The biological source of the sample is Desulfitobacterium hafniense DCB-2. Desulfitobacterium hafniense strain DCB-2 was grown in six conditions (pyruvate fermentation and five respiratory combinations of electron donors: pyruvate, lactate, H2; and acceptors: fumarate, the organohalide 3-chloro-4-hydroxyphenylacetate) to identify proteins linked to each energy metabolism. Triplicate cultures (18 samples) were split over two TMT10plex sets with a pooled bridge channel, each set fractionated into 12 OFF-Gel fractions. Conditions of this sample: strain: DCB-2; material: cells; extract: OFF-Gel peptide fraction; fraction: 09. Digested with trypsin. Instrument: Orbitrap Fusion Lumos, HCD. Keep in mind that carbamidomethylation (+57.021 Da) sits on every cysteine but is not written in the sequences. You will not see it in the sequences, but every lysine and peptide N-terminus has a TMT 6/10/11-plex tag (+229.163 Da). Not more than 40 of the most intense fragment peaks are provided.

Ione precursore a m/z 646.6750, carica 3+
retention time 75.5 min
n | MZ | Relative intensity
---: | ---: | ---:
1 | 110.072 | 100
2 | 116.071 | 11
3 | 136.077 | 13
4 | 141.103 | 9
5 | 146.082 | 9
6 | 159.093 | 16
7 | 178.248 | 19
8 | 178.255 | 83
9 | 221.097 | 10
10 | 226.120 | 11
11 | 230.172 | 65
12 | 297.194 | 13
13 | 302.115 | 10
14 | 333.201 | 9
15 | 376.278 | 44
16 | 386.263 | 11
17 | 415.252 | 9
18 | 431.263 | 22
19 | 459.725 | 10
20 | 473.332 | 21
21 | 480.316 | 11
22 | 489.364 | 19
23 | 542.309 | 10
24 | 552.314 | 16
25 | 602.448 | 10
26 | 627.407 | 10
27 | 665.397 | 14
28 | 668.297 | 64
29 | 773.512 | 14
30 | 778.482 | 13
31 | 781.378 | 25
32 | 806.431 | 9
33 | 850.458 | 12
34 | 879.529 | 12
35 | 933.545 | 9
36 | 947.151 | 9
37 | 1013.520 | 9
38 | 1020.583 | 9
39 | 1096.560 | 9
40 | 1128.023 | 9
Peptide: YCDLHSCGNLIK
Confidence in the match: 0.99
Modified residues: only the fixed ones; Intensity explained: 48%; Source protein: Uroporphyrinogen decarboxylase (URO-D) domain-containing protein (Dhaf_1897, B8FQP8); Species: Desulfitobacterium hafniense
What each peak is:
  110.072 H immonium
  136.077 Y immonium
  230.172 cleaved tag
  376.278 y1+
  459.725 b5++
  489.364 y2+
  602.448 y3+
  668.297 b3+
  773.512 y5+
  781.378 b4+
  933.545 y6+
  1020.583 y7+